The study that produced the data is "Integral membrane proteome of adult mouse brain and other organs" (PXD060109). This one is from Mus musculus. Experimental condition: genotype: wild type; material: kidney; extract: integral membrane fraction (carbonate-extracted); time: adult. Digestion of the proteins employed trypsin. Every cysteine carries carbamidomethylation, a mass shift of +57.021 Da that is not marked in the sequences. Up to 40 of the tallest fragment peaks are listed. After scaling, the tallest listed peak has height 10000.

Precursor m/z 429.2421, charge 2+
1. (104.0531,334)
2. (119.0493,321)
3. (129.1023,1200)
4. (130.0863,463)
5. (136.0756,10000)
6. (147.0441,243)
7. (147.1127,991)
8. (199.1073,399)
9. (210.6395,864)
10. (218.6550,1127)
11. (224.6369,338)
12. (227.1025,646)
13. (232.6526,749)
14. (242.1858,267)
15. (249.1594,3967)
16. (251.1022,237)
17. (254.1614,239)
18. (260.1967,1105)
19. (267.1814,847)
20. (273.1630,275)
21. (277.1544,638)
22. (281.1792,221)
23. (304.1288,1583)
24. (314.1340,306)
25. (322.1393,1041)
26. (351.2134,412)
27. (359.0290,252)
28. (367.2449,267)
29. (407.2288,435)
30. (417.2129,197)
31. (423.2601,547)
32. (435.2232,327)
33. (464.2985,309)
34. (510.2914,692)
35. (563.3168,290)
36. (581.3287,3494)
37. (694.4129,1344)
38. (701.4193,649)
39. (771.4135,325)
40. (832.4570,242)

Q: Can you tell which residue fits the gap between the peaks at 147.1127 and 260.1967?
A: The difference is 113.0840, which corresponds to leucine or isoleucine (L/I), residue mass 113.0841.

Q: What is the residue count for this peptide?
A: It has 7 residues.

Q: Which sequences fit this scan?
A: {"YLASYLK": 0.99}

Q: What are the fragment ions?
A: immonium Y = 136.0756; a2 = 249.1594; y5 = 581.3287; internal ASY-H2O = 304.1288; y6 = 694.4129; y1-H2O = 129.1023; y2 = 260.1967; internal ASY = 322.1393; y1 = 147.1127; y4 = 510.2914; b2 = 277.1544; y3 = 423.2601; y1-NH3 = 130.0863; a4 = 407.2288; b4 = 435.2232; y5-H2O = 563.3168; y2-H2O = 242.1858; internal SY = 251.1022; b4-H2O = 417.2129
Probably mixed in: LPRPPPPEMPESLKK, charge 4, m/z 429.74; its peaks: b3 = 367.2449; b4 = 464.2985; y6 = 701.4193; y7 = 832.4570